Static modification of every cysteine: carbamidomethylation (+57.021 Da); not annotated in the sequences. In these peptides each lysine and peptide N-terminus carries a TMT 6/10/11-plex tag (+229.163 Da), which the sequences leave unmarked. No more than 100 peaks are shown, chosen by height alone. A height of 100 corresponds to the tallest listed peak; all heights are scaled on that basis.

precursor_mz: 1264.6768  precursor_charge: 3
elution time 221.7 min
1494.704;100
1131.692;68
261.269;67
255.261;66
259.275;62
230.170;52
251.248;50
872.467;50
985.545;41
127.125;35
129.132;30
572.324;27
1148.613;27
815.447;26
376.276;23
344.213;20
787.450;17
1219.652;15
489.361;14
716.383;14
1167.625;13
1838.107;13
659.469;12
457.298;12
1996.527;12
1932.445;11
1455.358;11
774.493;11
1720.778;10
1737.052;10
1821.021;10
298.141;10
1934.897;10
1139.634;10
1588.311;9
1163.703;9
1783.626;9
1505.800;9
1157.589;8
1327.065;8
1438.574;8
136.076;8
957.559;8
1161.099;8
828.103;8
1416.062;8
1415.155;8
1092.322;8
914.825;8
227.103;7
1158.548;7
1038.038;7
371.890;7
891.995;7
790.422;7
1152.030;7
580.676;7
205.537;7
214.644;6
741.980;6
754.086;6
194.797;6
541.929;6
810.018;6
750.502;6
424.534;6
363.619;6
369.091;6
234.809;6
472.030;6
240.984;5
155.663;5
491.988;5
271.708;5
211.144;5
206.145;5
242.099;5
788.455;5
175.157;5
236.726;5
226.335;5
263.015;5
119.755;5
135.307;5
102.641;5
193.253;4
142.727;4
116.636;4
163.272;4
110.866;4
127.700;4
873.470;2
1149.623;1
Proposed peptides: {"NLDSGVGLYACDPEAYTTFKPLFDAVIK": "99%"}
Elemental formula: C166[13C]12H274N35[15N]3O50S | Calculated monoisotopic mass: 3791.0100 Da | Share of listed intensity explained: 50% | Cleavages seen: 17 of 27 | Organism: Mytilus galloprovincialis | Precursor neutral mass: 3791.009 Da
Annotation: 376.276 -> y1, 489.361 -> y2, 659.469 -> y4, 774.493 -> y5, 1131.692 -> y8, 1737.052 -> y11, 1838.107 -> y12, 344.213 -> b1, 457.298 -> b2, 572.324 -> b3, 716.383 -> b5, 815.447 -> b6, 872.467 -> b7, 985.545 -> b8, 1148.613 -> b9, 1219.652 -> b10, 1494.704 -> b12, 787.450 -> a6, 957.559 -> a8, 211.144 -> internal PL, 227.103 -> internal PE, 298.141 -> internal PEA, 136.076 -> imm Y, 230.170 -> cleaved tag, 127.125 -> tag reporter, 129.132 -> tag reporter, 788.455 -> a6 M+1, 873.470 -> b7 M+1, 1149.623 -> b9 M+1

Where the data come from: The origin of the sample is Mytilus galloprovincialis. Sample details: run type: fraction series; material: gills; mixed conditions: control, solvent control (acetone) and TDCPP 10 µg/L at 7 and 28 days; extract: high pH reversed-phase peptide fraction; fraction: fraction 6. The enzyme used for digestion was trypsin. Measurements were performed with LTQ Orbitrap Elite as the instrument.